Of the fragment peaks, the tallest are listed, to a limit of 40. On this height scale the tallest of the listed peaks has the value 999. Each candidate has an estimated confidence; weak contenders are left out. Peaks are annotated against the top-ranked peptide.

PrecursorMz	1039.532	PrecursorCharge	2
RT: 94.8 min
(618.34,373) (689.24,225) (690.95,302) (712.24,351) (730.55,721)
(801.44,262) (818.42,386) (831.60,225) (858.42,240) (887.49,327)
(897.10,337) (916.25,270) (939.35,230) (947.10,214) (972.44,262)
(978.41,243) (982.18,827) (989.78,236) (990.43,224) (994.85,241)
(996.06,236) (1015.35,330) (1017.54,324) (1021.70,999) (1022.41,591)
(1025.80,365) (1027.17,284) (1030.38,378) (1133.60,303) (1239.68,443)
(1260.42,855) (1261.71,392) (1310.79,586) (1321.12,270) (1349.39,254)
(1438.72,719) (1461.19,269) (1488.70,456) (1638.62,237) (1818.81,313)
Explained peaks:
618.34  y5+
689.24  y6+
801.44  b7-NH3+
818.42  b7+
858.42  b8-NH3+
1017.54  y9+
1030.38  prec-H2O++
1261.71  b12+
1488.70  y14+
1818.81  b17+
Possible identities:
- AYNLQDLGADTVQANLMLK: probable
Matched intensity: 22% | Bonds covered: 7 of 18 | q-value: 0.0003 | Neutral mass: 2077.049 Da | Residues whose order the peaks leave open: A1-Q5, D6-L7, G8-D10, T11-V12, N15-M17, L18-K19

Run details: The sample material stems from Saccharomyces cerevisiae. Experimental condition: material: daughter cells; treatment: alpha-factor synchronization; time: one cell cycle after G1 release; fraction: fraction 3. Cleaved with trypsin. The data come from LTQ Orbitrap. Expect fragment mass errors of up to 0.5 m/z.